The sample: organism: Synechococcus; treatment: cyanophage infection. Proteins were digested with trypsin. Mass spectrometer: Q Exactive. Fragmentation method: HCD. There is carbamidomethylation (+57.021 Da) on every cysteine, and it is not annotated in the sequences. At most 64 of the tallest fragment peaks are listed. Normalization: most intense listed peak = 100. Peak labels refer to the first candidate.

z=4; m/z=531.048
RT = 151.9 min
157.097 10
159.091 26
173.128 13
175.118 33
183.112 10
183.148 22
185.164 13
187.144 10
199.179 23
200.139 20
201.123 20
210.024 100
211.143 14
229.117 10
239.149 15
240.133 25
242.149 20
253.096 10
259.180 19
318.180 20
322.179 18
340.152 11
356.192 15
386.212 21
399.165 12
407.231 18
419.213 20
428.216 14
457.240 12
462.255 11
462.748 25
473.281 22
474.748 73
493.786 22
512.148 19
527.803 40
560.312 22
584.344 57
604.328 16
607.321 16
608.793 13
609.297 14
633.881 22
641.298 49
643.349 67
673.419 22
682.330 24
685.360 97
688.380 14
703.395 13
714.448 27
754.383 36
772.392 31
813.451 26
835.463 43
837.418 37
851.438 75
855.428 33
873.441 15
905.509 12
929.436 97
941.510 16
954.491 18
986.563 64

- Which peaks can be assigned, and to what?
  175.12 = y1, 407.23 = y8^2+, 419.21 = b8-18^2+, 428.22 = b8^2+, 462.26 = y9-18^2+, 462.75 = y9-17^2+, 473.28 = y5, 527.80 = y10^2+, 584.34 = y11^2+, 633.88 = y12^2+, 641.30 = b6, 685.36 = y7, 754.38 = b7, 813.45 = y8, 837.42 = b8-18, 855.43 = b8, 941.51 = y9, 954.49 = b9

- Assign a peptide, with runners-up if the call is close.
  NSRPADLTVLIQKPDAGGLR
Probability: 0.99
Alternatives: none found